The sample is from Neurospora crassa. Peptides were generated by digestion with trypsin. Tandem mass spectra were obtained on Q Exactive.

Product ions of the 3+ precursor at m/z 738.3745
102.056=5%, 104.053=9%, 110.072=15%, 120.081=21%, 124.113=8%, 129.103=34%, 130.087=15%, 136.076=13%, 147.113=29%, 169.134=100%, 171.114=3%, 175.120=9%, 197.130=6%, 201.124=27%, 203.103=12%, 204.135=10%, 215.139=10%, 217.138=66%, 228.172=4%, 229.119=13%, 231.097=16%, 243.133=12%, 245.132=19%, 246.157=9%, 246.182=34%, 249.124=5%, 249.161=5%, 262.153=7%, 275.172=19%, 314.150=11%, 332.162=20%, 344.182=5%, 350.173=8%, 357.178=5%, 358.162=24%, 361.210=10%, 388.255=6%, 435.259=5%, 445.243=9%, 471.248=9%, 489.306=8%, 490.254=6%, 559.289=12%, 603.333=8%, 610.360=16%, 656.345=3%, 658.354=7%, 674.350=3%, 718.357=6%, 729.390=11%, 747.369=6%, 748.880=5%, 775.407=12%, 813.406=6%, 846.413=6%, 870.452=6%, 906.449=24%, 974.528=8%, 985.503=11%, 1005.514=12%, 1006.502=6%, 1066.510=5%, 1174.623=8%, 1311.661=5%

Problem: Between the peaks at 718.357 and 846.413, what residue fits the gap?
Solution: The distance between the peaks is 128.056, which fits the residue mass of glutamine (Q), 128.059.

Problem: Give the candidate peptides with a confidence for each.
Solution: LMTELENAHSLKQDLEDVK (confidence 0.99)

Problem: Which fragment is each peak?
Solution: immonium E 102.06, immonium M 104.05, immonium H 110.07, y1-18 129.10, y1-17 130.09, y1 147.11, a2 217.14, y2-18 228.17, b2 245.13, y2 246.18, y3-17 344.18, internal-LEN 357.18, internal-DLE 358.16, y3 361.21, y4 490.25, y5 603.33, y11^2 656.35, y6 718.36, y13^2 748.88, y14^2 813.41, y7 846.41, y8 974.53, y10 1174.62